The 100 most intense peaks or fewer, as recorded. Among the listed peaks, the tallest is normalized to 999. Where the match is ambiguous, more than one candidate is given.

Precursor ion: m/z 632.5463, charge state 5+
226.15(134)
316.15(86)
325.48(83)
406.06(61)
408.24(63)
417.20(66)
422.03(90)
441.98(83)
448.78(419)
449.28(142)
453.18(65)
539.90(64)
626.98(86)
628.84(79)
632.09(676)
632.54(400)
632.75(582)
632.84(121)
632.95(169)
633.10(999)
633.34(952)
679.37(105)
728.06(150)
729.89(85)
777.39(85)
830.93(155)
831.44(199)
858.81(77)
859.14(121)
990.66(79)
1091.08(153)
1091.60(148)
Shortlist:
* SVETPAPAPKPPQVVTTTTTGSDPRVRNVR, probability 0.90
Modified residues: none
Error: +3.4 ppm
Intensity explained: 41%
Backbone bonds with an ion: 9 of 29
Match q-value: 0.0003
Precursor neutral mass: 3157.695 Da
Residues the ladder does not order: S1-E3, P5-A6, P7-K10, P11-V15, T20-D23, P24-R30
Assignments: 448.78 is y7(2+), 628.84 is y11(2+), 679.37 is y12(2+), 729.89 is y13(2+), 830.93 is y15(2+), 1091.08 is y20(2+), 858.81 is y24(3+), 316.15 is b3, 417.20 is b4, 632.54 is parent(5+), 226.15 is int PK, 449.28 is y7(2+) isotope, 632.75 is parent(5+) isotope, 632.95 is parent(5+) 2nd isotope, 859.14 is y24(3+) isotope

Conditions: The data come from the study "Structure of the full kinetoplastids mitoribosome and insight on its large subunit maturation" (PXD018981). The study's record names Leishmania tarentolae and Trypanosoma cruzi cruzi. Enzyme: trypsin. Spectra were acquired on Q Exactive.